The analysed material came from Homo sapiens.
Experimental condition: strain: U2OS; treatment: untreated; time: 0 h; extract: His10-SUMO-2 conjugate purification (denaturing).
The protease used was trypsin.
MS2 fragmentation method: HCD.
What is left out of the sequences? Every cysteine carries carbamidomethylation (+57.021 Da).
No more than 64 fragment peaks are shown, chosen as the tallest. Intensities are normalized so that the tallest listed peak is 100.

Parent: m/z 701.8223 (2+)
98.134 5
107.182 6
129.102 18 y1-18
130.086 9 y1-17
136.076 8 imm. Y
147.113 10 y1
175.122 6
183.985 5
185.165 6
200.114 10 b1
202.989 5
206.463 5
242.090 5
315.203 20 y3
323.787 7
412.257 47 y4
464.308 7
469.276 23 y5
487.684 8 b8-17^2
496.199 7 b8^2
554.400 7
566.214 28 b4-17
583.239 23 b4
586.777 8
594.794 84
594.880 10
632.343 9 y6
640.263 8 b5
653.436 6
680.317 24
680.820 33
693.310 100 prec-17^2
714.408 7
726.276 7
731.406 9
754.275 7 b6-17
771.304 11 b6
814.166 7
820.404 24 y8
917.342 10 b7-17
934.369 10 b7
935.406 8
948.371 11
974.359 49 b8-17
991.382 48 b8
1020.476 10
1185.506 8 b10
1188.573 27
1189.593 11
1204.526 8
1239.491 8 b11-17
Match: [Carbamyl]-RHMDGMYGPPAK - secure, 99%
Mods: carbamylation on the N-terminus
Bond coverage: 9 of 11
Protein: AT-rich interactive domain-containing protein 1B (ARID1B, Q8NFD5)
Location: 1444-1455
Species: Homo sapiens
Residues whose order the peaks leave open: H2-D4